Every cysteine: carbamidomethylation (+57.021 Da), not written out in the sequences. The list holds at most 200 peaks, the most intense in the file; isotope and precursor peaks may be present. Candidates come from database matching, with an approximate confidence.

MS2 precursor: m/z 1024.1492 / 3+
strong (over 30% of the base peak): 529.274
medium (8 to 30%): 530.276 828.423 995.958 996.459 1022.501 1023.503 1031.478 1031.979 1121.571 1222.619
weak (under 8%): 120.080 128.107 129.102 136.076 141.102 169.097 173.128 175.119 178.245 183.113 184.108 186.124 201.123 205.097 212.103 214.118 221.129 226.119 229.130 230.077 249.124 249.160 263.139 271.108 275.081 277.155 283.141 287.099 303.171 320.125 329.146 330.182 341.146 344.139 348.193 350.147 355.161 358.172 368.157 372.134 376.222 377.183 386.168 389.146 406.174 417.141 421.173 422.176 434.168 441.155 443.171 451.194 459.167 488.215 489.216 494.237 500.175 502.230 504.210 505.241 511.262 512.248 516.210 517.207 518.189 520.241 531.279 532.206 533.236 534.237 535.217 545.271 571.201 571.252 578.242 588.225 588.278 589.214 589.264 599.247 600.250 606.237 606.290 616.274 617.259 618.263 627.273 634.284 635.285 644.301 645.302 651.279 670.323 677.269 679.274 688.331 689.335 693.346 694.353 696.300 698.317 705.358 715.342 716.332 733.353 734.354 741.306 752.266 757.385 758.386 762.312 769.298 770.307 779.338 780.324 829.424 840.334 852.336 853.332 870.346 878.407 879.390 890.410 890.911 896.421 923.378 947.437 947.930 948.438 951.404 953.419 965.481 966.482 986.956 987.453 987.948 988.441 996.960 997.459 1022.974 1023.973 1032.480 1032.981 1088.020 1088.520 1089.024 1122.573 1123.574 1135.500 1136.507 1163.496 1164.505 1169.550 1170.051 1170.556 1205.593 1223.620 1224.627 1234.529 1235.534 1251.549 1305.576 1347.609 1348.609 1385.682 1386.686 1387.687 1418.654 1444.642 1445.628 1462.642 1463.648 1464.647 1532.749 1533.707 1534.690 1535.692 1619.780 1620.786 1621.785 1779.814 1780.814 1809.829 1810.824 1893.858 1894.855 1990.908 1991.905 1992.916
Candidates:
- VTFGDNVYIAPNCSFYTVGHAIDPQER [firm]
Mods: only the fixed ones
Error: -1.1 ppm
Intensity explained: 78%
Order taken from the database: V1-T2, G4-D5, P24-E26
Peak labels:
* 120.080 = imm F
* 136.076 = imm Y
* 141.102 = internal AP-CO
* 169.097 = internal AP
* 173.128 = a(2)
* 175.119 = y(1)
* 183.113 = b(2)-H2O
* 184.108 = internal PN-CO
* 186.124 = internal NV-CO
* 201.123 = b(2)
* 205.097 = internal FG
* 212.103 = internal PN
* 214.118 = internal NV
* 221.129 = internal TF-CO
* 226.119 = internal PQ
* 230.077 = internal DN
* 249.124 = internal TF
* 249.160 = internal YI-CO
* 263.139 = internal VY
* 275.081 = internal NC
* 277.155 = internal YI
* 283.141 = internal APN
* 287.099 = internal GDN
* 320.125 = internal FGD
* 329.146 = internal DNV
* 330.182 = b(3)-H2O
* 341.146 = internal DPQ
* 348.193 = b(3)
* 355.161 = internal PQE
* 372.134 = internal PNC
* 376.222 = internal VYI
* 377.183 = internal NVY
* 386.168 = internal GDNV
* 421.173 = internal TFGD
* 422.176 = internal TFGD iso1
* 434.168 = internal FGDN
* 443.171 = internal APNC
* 459.167 = internal PNCS
* 502.230 = b(5)-H2O
* 511.262 = y(4)-H2O
* 512.248 = y(4)-NH3
* 520.241 = b(5)
* 529.274 = y(4)
* 530.276 = y(4) iso1
* 531.279 = y(4) iso2
* 606.237 = internal PNCSF
* 606.290 = a(6)
* 616.274 = b(6)-H2O
* 617.259 = b(6)-NH3
* 618.263 = b(6)-NH3 iso1
* 627.273 = y(5)-NH3
* 634.284 = b(6)
* 635.285 = b(6) iso1
* 644.301 = y(5)
* 645.302 = y(5) iso1
* 693.346 = y(12) 2+
* 705.358 = a(7)
* 715.342 = b(7)-H2O
* 716.332 = b(7)-NH3
* 733.353 = b(7)
* 734.354 = b(7) iso1
* 757.385 = y(6)
* 758.386 = y(6) iso1
* 769.298 = internal PNCSFY
* 770.307 = internal PNCSFY iso1
* 828.423 = y(7)
* 829.424 = y(7) iso1
* 878.407 = b(8)-H2O
* 879.390 = b(8)-NH3
* 890.410 = y(15) 2+
* 890.911 = y(15) 2+ iso1
* 896.421 = b(8)
* 947.437 = y(16) 2+
* 965.481 = y(8)
* 966.482 = y(8) iso1
* 986.956 = y(17)-H2O 2+
* 987.453 = y(17)-NH3 2+
* 987.948 = y(17)-NH3 2+ iso1
* 995.958 = y(17) 2+
* 996.459 = y(17) 2+ iso1
* 996.960 = y(17) 2+ iso2
* 997.459 = y(17) 2+ iso3
* 1022.501 = y(9)
* 1023.503 = y(9) iso1
* 1031.478 = y(18) 2+
* 1031.979 = y(18) 2+ iso1
* 1032.480 = y(18) 2+ iso2
* 1032.981 = y(18) 2+ iso3
* 1088.020 = y(19) 2+
* 1088.520 = y(19) 2+ iso1
* 1089.024 = y(19) 2+ iso2
* 1121.571 = y(10)
* 1122.573 = y(10) iso1
* 1123.574 = y(10) iso2
* 1169.550 = y(20) 2+
* 1170.051 = y(20) 2+ iso1
* 1170.556 = y(20) 2+ iso2
* 1205.593 = y(11)-NH3
* 1222.619 = y(11)
* 1223.620 = y(11) iso1
* 1224.627 = y(11) iso2
* 1385.682 = y(12)
* 1386.686 = y(12) iso1
* 1387.687 = y(12) iso2
* 1532.749 = y(13)
* 1619.780 = y(14)
* 1620.786 = y(14) iso1
* 1621.785 = y(14) iso2
* 1779.814 = y(15)
* 1780.814 = y(15) iso1
* 1893.858 = y(16)
* 1894.855 = y(16) iso1
* 1990.908 = y(17)
* 1991.905 = y(17) iso1
* 1992.916 = y(17) iso2

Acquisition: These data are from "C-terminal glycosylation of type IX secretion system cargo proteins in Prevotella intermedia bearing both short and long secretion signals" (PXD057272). Origin (species): Prevotella intermedia ATCC 25611 = DSM 20706. Conditions of this sample: strain: ATCC 25611; medium: brain-heart infusion and tryptic soy broth with hemin, vitamin K and cysteine; time: 24 h growth. The peptides come from proteins digested with trypsin. Instrument = Orbitrap Fusion Lumos.